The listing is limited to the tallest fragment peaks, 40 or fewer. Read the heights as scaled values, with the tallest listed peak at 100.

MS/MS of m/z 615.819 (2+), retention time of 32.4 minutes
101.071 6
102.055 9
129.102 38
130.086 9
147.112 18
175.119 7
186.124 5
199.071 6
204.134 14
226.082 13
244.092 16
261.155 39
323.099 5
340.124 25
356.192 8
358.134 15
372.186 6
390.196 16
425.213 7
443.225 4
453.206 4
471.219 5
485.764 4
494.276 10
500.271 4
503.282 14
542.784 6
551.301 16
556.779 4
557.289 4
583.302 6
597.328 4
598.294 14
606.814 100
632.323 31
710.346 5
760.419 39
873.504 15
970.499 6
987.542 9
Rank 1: ENNLKELEGGK
Reliability: 99%
Alternatives: -
PTMs: none | Share of listed intensity explained: 86% | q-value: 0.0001 | Order taken from the database: none
Interpreted peaks: 102.055 is a1, 129.102 is y1-H2O, 130.086 is y1-NH3, 147.112 is y1, 186.124 is y2-H2O, 204.134 is y2, 226.082 is b2-H2O, 244.092 is b2, 261.155 is y3, 340.124 is b3-H2O, 358.134 is b3, 372.186 is y4-H2O, 390.196 is y4, 443.225 is a4, 453.206 is b4-H2O, 471.219 is b4, 485.764 is y9-NH3^2, 494.276 is y9^2, 500.271 is int KELE, 503.282 is y5, 542.784 is y10-NH3^2, 551.301 is y10^2, 606.814 is p-H2O^2, 632.323 is y6, 710.346 is b6-H2O, 760.419 is y7, 873.504 is y8, 987.542 is y9

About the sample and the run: Organism(s): Marchantia polymorpha. Recorded for this sample: run type: fraction series; material: thallus with rhizoids; pooled conditions: Tak-1, Tak-2, Mpfer-1, Mpmri-1; extract: strong cation exchange fractionation; fraction: SCX fraction 6. Peptides were produced with trypsin as the protease. Instrument: Q Exactive Plus, HCD.